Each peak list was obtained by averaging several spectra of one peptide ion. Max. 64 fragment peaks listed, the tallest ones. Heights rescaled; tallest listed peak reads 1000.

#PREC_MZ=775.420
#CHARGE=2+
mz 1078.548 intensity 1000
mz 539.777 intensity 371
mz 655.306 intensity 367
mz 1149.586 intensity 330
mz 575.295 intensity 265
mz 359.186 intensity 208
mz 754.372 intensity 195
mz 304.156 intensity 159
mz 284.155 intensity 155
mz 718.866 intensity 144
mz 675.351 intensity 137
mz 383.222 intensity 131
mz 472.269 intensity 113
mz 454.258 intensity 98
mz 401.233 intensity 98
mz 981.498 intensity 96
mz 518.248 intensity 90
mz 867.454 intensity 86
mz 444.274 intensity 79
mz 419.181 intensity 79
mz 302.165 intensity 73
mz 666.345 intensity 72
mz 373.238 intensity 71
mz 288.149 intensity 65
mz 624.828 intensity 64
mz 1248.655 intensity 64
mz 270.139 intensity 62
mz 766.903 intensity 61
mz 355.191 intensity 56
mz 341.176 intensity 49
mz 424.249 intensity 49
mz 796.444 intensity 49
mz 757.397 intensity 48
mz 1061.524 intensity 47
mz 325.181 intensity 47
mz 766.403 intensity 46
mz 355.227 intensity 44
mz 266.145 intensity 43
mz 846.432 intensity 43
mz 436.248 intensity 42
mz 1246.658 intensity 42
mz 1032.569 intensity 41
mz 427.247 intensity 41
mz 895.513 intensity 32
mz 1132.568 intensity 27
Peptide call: ISTVAPNLVHVDER
Conf.: firm
Modifications: none
Chemical formula: C67H112N20O22
Calculated monoisotopic mass: 1548.8260 Da
Share of listed intensity explained: 92%
Fragment assignments: 270.139 is STV-H2O internal; 284.155 is b3-H2O; 288.149 is STV internal; 302.165 is b3; 304.156 is y2; 325.181 is PNL internal; 359.186 is STVA internal; 373.238 is a4; 383.222 is b4-H2O; 401.233 is b4; 419.181 is y3; 424.249 is PNLV internal; 444.274 is a5; 454.258 is b5-H2O; 472.269 is b5; 518.248 is y4; 539.777 is y9^2; 575.295 is y10^2; 624.828 is y11^2; 655.306 is y5; 675.351 is y12^2; 718.866 is y13^2; 754.372 is y6; 766.403 is parent-H2O^2; 766.903 is parent-H2O^2 13C; 796.444 is b8; 867.454 is y7; 895.513 is b9; 981.498 is y8; 1032.569 is b10; 1061.524 is y9-NH3; 1078.548 is y9; 1149.586 is y10; 1246.658 is b12; 1248.655 is y11

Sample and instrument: The sample material stems from Zea mays. Method used for fragmentation: CID.